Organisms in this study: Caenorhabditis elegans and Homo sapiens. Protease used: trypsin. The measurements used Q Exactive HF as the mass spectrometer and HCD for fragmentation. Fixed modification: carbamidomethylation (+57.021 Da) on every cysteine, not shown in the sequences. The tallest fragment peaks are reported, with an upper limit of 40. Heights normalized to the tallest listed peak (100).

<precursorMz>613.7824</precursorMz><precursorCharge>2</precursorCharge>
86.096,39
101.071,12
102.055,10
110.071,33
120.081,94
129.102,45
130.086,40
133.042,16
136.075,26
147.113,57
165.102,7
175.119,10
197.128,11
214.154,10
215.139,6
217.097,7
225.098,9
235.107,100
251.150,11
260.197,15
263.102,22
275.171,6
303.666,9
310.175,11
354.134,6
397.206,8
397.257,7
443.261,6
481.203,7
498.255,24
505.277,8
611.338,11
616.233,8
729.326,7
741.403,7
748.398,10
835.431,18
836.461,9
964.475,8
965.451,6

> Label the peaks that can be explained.
immonium L/I (86.096); immonium E (102.055); immonium H (110.071); immonium F (120.081); y1-H2O (129.102); y1-NH3 (130.086); immonium Y (136.075); y1 (147.113); internal IT-H2O (197.128); internal IT (215.139); internal SH (225.098); a2 (235.107); internal HI (251.150); b2 (263.102); y2 (310.175); y3 (397.206); y4 (498.255); y5 (611.338); b5 (616.233); b6 (729.326); y6 (748.398); y7 (835.431); y8 (964.475)

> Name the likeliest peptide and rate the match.
#1 DFESHITSYK - 90%

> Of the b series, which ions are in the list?
b2, b5 and b6.

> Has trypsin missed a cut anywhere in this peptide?
No missed sites.